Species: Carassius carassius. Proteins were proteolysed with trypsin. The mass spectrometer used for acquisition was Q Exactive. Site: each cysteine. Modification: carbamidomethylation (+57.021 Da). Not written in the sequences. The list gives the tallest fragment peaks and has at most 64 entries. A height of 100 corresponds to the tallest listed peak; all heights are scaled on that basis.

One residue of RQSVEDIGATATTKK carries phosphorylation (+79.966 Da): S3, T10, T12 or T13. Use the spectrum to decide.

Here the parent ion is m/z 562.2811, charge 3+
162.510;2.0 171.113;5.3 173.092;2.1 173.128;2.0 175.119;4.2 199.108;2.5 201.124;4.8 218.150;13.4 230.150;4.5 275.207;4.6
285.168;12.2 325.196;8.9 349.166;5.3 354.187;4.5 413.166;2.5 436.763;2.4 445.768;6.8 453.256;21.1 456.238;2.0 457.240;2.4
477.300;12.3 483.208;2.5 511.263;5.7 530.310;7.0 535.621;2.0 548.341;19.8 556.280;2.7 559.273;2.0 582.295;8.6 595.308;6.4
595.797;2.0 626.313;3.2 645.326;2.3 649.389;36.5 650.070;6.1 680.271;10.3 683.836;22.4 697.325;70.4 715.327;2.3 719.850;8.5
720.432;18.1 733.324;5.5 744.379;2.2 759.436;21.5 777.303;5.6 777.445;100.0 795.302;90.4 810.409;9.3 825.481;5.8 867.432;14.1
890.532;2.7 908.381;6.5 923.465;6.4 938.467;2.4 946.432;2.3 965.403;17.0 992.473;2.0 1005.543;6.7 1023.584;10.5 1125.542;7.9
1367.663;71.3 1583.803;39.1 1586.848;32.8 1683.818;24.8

Looking at y6 at 649.389, y8 at 777.445 and b6 at 795.302, the match is with S3, not with T10. What is seen for y6 at 649.389, y8 at 777.445 and b6 at 795.302 fits S3 and does not fit T12. With the modification on S3 there is a fit to y6 at 649.389, y8 at 777.445 and b6 at 795.302; with it on T13 there is not. It is on S3, making the peptide RQS[+79.9663]VEDIGATATTKK.

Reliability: confident, 99%
Identified fragments: 777.45 = y8, 795.30 = b6, 697.33 = b6-H3PO4, 649.39 = y6, 759.44 = y8-H2O, 453.26 = b4-H3PO4, 548.34 = y5, 720.43 = y7, 965.40 = b8, 867.43 = b8-H3PO4, 477.30 = y4, 285.17 = b2, 680.27 = b5, 810.41 = b7-H3PO4, 325.20 = y6++, 582.30 = b5-H3PO4, 445.77 = y9++, 1005.54 = y10, 908.38 = b7, 777.30 = b6-H2O, 349.17 = b6-H3PO4++, 171.11 = int. IG, 275.21 = y2, 354.19 = b3-H3PO4, 230.15 = y4-H2O++, 556.28 = prec-H2O+++, 890.53 = y9, 483.21 = b8++, 938.47 = b9-H3PO4, 436.76 = y9-H2O++, 173.09 = int. AT